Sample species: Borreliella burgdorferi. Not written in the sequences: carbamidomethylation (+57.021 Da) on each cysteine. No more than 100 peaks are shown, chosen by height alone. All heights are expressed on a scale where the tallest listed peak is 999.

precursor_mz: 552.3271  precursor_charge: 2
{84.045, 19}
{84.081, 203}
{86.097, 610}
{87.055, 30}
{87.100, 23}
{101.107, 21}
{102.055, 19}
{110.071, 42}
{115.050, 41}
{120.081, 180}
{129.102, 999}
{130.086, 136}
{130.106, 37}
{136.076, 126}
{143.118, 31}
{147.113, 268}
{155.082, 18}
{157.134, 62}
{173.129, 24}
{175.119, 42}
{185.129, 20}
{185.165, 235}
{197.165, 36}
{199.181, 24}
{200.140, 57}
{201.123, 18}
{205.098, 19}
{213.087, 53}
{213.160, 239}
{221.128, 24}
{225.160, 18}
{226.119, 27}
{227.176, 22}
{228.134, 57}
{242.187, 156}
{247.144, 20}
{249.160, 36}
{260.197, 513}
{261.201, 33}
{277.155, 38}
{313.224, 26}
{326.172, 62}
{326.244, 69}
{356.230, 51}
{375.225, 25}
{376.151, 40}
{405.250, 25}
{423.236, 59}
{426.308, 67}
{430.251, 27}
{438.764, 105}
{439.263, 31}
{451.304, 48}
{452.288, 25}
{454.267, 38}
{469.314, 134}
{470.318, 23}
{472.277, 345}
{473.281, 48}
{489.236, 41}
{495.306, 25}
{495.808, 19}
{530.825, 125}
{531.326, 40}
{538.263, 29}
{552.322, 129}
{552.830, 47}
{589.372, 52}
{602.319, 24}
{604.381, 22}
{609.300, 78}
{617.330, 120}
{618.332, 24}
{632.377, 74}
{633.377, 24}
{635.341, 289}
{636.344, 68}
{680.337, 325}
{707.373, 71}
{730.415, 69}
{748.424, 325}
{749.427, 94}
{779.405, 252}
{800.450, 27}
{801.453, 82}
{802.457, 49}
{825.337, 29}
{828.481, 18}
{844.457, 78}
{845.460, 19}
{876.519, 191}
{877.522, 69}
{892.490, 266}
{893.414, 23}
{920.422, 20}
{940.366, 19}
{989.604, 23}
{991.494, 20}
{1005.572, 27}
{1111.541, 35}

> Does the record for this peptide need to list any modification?
Yes, the peptide is modified: deamidation on N8.

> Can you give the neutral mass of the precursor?
The expression (m/z − 1.00728) × 2 evaluates to 1102.640 Da.

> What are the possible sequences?
- KAVGPYLN(deam)IK (prob. 99%)

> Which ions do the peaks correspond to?
147.113 (y1), 260.197 (y2), 375.225 (y3), 748.424 (y6), 200.140 (b2), 356.230 (b4), 844.457 (b8), 129.102 (y1-H2O), 130.086 (y1-NH3), 242.187 (y2-H2O), 101.107 (a1), 552.322 (p++), 228.134 (int AVG), 489.236 (int PYLN(deam)), 602.319 (int PYLN(deam)I), 84.081 (imm. K-NH3), 86.097 (imm. L/I), 136.076 (imm. Y), 87.100 (imm. L/I 13C), 130.106 (y1-H2O 13C), 261.201 (y2 13C), 552.830 (p++ 13C), 749.427 (y6 13C), 845.460 (b8 13C)

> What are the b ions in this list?
b2, b4 and b8.

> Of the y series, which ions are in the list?
y1, y2, y3 and y6.

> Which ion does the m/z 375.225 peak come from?
m/z 375.225 is assigned as y3, that is, the last 3 residues (NIK), charge 1+.

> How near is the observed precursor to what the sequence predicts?
Against the calculated m/z of 552.3266, the error is +0.9 ppm.